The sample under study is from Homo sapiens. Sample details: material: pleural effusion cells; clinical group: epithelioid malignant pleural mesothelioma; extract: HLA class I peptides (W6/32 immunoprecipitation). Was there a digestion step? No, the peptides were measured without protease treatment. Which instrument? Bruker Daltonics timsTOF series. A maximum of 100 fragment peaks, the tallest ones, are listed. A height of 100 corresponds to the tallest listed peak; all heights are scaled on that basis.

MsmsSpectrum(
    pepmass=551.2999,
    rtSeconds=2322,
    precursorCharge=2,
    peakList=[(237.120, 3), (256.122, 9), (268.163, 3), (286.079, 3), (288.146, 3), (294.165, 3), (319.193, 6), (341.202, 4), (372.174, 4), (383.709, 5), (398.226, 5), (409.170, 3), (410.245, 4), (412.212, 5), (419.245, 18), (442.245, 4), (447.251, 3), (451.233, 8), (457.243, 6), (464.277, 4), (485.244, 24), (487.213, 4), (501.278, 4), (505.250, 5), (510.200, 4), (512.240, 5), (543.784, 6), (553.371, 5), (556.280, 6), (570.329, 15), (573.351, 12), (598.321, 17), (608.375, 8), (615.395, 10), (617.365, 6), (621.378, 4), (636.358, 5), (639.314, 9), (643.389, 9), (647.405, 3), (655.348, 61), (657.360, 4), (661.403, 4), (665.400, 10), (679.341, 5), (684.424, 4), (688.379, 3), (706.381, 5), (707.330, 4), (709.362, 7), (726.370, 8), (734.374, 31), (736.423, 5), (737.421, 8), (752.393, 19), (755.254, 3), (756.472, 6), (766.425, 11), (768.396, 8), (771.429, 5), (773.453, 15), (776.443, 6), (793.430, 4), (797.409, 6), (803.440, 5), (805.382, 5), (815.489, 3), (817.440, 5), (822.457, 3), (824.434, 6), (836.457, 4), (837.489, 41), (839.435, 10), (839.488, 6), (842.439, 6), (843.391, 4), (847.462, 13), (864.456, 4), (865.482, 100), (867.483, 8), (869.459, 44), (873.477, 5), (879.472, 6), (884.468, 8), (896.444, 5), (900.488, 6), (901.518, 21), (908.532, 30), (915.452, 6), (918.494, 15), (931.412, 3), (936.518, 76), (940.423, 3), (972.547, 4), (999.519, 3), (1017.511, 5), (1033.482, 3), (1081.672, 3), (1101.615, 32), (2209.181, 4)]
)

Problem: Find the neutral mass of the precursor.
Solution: 1100.585 Da, i.e. (m/z − 1.00728) × 2.

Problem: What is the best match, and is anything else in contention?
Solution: AEQRIGPLAF
ID confidence: fairly high, 95%

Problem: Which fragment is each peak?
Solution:
- 865.482: b8
- 936.518: b9
- 655.348: b6
- 837.489: a8
- 734.374: b7-H2O
- 908.532: a9
- 485.244: b4
- 901.518: y8
- 752.393: b7
- 598.321: b5
- 570.329: a5
- 918.494: b9-H2O
- 773.453: y7
- 847.462: b8-H2O
- 884.468: y8-NH3
- 457.243: a4
- 617.365: y6
- 447.251: y4
- 237.120: y2
- 268.163: int IGP